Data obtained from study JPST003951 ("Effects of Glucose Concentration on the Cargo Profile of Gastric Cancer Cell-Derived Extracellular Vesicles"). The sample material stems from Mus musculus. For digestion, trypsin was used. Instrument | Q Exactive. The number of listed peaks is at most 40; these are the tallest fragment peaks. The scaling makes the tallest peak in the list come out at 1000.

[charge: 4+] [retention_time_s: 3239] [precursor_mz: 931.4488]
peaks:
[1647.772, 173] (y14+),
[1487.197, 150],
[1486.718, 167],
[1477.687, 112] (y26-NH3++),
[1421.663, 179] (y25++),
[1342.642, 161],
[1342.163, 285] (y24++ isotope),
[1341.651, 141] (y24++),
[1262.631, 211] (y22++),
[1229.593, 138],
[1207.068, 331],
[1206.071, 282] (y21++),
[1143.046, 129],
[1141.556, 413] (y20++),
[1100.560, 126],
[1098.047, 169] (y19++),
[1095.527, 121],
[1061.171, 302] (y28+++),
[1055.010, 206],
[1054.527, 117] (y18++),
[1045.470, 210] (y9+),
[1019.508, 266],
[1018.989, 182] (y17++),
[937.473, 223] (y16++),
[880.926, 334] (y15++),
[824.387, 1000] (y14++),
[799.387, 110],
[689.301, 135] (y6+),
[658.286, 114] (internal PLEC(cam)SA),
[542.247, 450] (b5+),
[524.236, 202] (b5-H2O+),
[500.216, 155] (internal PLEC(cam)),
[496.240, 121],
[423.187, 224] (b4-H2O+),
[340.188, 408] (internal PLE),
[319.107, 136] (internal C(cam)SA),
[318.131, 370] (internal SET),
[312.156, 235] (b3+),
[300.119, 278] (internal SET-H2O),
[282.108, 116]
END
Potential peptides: {"(pyro)-QLSETPLEC(cam)SALESSAYILPHRPDNIESC(cam)THGK": "strong"}
Mods: cyclisation to pyroglutamate on the N-terminus, carbamidomethylation on C9 and carbamidomethylation on C29; Elemental formula: C158H248N44O56S2; Precursor mass error: +8.3 ppm; Intensity explained: 77%; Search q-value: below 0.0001; Neutral mass: 3721.766 Da; Residues whose order the peaks leave open: Q1-S3, E4-T5, P6-E8, S10-A11, P20-D24, N25-E27, S28-K33